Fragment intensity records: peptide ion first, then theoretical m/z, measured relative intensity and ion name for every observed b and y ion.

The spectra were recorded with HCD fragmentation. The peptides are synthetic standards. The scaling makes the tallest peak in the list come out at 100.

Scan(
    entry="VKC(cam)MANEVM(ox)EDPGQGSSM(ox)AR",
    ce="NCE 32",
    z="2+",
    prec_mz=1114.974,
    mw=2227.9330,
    ions=[(175.1190, 7, "y1"), (228.1707, 7, "b2"), (246.1561, 3, "y2"), (388.2013, 13, "b3"), (480.2235, 5, "y4"), (567.2555, 2, "y5"), (590.2789, 7, "b5"), (624.2770, 11, "y6"), (704.3218, 2, "b6"), (833.3644, 12, "b7"), (906.4098, 100, "y9"), (932.4329, 11, "b8"), (1021.4367, 10, "y10"), (1150.4794, 5, "y11"), (1208.5109, 3, "b10"), (1297.5148, 8, "y12"), (1323.5377, 17, "b11"), (1396.5831, 4, "y13")]
)

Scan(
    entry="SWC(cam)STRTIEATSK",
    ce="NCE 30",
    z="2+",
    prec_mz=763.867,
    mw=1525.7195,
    ions=[(147.1128, 60, "y1"), (234.1448, 100, "y2"), (274.1186, 49, "b2"), (335.1925, 58, "y3"), (406.2296, 45, "y4"), (535.2722, 34, "y5"), (561.2559, 7, "b9++"), (596.7744, 8, "b10++"), (627.3113, 42, "y11++"), (720.3510, 25, "y12++"), (778.3301, 12, "b6"), (879.3777, 12, "b7"), (992.4619, 32, "b8"), (1093.5848, 12, "y10"), (1121.5044, 73, "b9"), (1192.5415, 59, "b10"), (1253.6155, 40, "y11"), (1293.5892, 66, "b11"), (1380.6212, 25, "b12")]
)

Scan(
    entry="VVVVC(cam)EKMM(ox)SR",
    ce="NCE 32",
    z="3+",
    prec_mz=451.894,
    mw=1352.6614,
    ions=[(175.1190, 17, "y1"), (199.1441, 81, "b2"), (262.1510, 6, "y2"), (298.2125, 7, "b3"), (334.6646, 3, "y5++"), (409.1864, 7, "y3"), (479.2012, 100, "y7++"), (528.7354, 64, "y8++"), (540.2269, 29, "y4"), (546.7662, 20, "b9++"), (578.2696, 61, "y9++"), (627.8038, 18, "y10++"), (668.3218, 26, "y5"), (797.3644, 31, "y6"), (957.3951, 49, "y7"), (1056.4635, 9, "y8")]
)

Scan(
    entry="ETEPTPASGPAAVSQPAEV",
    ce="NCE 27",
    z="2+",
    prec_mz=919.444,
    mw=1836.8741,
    ions=[(247.1288, 9, "y2"), (360.1401, 5, "b3"), (415.2187, 100, "y4"), (543.2773, 5, "y5"), (558.2406, 6, "b5"), (630.3093, 7, "y6"), (726.3304, 6, "b7"), (1038.4739, 6, "b11"), (1109.5110, 13, "b12"), (1208.5793, 18, "b13"), (1280.6481, 8, "y14"), (1423.6699, 22, "b15")]
)

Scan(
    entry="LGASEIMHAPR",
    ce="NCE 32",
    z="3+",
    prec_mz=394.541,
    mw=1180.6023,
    ions=[(171.1128, 46, "b2"), (175.1190, 72, "y1"), (240.6375, 29, "y4++"), (242.1499, 8, "b3"), (272.1717, 45, "y2"), (306.1577, 19, "y5++"), (343.2088, 55, "y3"), (362.6998, 20, "y6++"), (427.2211, 10, "y7++"), (470.7371, 36, "y8++"), (480.2677, 88, "y4"), (506.2556, 9, "y9++"), (534.7664, 20, "y10++"), (611.3082, 100, "y5"), (724.3923, 53, "y6"), (853.4349, 20, "y7"), (940.4669, 19, "y8")]
)